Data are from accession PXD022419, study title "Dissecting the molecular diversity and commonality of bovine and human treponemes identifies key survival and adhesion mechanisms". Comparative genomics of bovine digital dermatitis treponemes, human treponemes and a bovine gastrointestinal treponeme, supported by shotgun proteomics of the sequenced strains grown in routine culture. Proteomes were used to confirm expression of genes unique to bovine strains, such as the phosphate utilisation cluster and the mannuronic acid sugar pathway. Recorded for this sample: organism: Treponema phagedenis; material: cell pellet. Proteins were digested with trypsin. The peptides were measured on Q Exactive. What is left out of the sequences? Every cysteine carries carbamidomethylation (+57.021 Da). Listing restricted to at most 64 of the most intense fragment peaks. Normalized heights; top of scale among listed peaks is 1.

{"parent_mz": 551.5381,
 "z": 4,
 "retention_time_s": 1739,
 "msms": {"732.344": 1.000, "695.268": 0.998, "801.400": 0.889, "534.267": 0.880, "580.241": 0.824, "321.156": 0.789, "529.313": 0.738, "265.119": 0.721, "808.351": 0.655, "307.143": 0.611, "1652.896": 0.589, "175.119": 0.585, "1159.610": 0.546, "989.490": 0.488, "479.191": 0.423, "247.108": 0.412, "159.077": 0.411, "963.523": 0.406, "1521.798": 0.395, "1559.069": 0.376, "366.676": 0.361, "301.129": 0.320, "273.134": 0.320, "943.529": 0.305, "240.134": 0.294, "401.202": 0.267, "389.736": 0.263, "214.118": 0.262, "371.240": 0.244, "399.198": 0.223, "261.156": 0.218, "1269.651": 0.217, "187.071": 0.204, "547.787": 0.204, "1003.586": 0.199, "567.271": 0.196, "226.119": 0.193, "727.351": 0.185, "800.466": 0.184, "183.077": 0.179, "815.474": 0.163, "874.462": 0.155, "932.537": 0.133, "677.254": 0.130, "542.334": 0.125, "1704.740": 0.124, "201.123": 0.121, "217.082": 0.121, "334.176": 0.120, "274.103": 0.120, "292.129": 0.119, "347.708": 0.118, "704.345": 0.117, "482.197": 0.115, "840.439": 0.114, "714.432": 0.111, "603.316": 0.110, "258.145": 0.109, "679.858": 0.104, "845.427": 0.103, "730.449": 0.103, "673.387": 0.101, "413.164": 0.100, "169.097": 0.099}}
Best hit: IHHTNEIAQSEGATGKPWVK 90%
Mods: none | Elemental formula: C97H151N29O30 | Calculated mass: 2202.1182 Da | Error: +2.3 ppm | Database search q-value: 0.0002 | Source protein: Cysteine--tRNA ligase (cysS, A0A0B7GS82) | Protein positions: 246-265 | Neutral mass: 2202.123 Da | Order not shown by the fragments: I1-E6, A8-Q9, S10-E11, G12-A13, G15-K16, P17-K20
What each peak is:
m/z 732.344: b6+
m/z 529.313: y4+
m/z 1159.610: y11+
m/z 366.676: b6++
m/z 943.529: y9+
m/z 1269.651: y12-H2O+
m/z 815.474: y7+
m/z 704.345: a6+
m/z 714.432: y6+
m/z 679.858: y13++
m/z 845.427: b7+
Likely also present: EYLDTGDCK, charge 2, m/z 550.73; its peaks: y2+ 307.143, y4+ 479.191, y5+ 580.241, y6+ 695.268, y7+ 808.351